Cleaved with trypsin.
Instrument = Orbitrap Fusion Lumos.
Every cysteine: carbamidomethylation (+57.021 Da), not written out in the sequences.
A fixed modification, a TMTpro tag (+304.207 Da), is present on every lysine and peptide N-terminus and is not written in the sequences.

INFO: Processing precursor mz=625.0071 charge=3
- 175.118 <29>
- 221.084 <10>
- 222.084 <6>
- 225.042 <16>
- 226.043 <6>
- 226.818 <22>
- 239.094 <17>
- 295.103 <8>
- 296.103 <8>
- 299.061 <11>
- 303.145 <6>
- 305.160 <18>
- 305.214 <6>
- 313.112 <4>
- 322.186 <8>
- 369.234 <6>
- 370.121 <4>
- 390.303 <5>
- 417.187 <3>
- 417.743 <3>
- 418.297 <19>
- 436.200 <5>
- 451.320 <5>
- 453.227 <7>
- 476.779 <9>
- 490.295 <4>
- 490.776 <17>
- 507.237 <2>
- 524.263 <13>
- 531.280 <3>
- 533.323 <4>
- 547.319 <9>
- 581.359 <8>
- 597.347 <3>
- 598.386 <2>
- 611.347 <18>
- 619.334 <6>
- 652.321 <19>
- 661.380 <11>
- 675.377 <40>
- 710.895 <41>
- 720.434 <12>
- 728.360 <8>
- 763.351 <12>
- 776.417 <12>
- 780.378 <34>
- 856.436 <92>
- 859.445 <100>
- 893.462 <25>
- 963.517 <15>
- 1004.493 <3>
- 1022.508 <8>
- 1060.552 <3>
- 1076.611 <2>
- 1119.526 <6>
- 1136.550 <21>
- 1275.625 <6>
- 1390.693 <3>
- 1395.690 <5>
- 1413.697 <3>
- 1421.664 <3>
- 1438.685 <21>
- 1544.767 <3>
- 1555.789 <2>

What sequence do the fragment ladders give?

Taking the precursor at m/z 625.0071 with its charge of 3+, we get a neutral mass of 1871.999 Da.

Series: y; read from: C-terminus; start: water plus a proton (19.018):
y1 175.118: +156.100 = R
y2 322.186: +147.068 = F
y3 453.227: +131.041 = M
y4 524.263: +71.036 = A
y5 652.321: +128.058 = Q
y6 780.378: +128.057 = Q
y7 893.462: +113.084 = L/I
y8 1022.508: +129.046 = E
y9 1136.550: +114.042 = N
What is left from the last y ion to MH+: 736.46 = a gap of unknown composition

b-ion series, N-terminus onward, starting at 1.007 (a proton):
b1 418.297: +417.290 = L/I with the terminal +304.21
b2 581.359: +163.062 = Y

Joining the ladders at b 581.359 and y 1136.550: 156.11 = R

Sequence matched: IYRNEIQQAMFR (theoretical mass 1872.000 Da). The mass differences alone cannot distinguish L from I.

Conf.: secure
Peak assignments:
| m/z | ion |
|---|---|
| 710.895 | b9++ |
| 675.377 | b8++ |
| 780.378 | y6 |
| 175.118 | y1 |
| 893.462 | y7 |
| 1136.550 | y9 |
| 1438.685 | y11-NH3 |
| 418.297 | b1 |
| 652.321 | y5 |
| 305.160 | y2-NH3 |
| 611.347 | b7++ |
| 490.776 | b5++ |
| 963.517 | b5-NH3 |
| 524.263 | y4 |
| 776.417 | b10++ |
| 763.351 | y6-NH3 |
| 720.434 | b3-NH3 |
| 547.319 | b6++ |
| 322.186 | y2 |
| 581.359 | b2 |
| 1022.508 | y8 |
| 728.360 | y11++ |
| 453.227 | y3 |
| 369.234 | b3++ |
| 619.334 | precursor-NH3+++ |
| 1119.526 | y9-NH3 |
| 1275.625 | y10-NH3 |
| 305.214 | tag ion |
| 390.303 | a1 |
| 436.200 | y3-NH3 |
| 417.743 | b4-NH3++ |
| 1004.493 | y8-H2O |
| 507.237 | y4-NH3 |
| 1076.611 | b6-NH3 |